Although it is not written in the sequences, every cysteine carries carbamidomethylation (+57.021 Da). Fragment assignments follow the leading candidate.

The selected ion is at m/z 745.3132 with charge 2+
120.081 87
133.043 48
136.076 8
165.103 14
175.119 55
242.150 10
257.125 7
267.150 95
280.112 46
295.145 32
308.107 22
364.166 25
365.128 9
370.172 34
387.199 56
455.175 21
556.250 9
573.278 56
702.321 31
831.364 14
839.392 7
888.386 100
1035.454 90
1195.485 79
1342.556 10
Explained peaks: y1 = 175.119, y3 = 387.199, y4 = 573.278, y5 = 702.321, y6 = 831.364, y7 = 888.386, y8 = 1035.454, y9 = 1195.485, y10 = 1342.556, b2 = 295.145, b3 = 455.175, y3-NH3 = 370.172, y4-NH3 = 556.250, a2 = 267.150, int FC-CO = 280.112, int FC = 308.107, int CFG = 365.128, immonium F = 120.081, immonium C(cam) = 133.043
Sequence: FFCFGEEWPDR
P(correct): 0.99
Chemical formula: C70H88N16O19S
Monoisotopic mass: 1488.6132 Da
Explained intensity: 93%
Protein: Interferon regulatory factor 5 (IRF5, Q13568)
Position in protein: 396-406
Organism: Homo sapiens
Measured neutral mass: 1488.612 Da

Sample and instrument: The origin of the sample is Homo sapiens. Experimental condition: clinical group: histologically normal; time: adult; material: monocytes; extract: basic reversed-phase peptide fractionation; method: basic reversed-phase fractionation, LTQ Orbitrap Elite; fraction: 17. Fragmentation: HCD.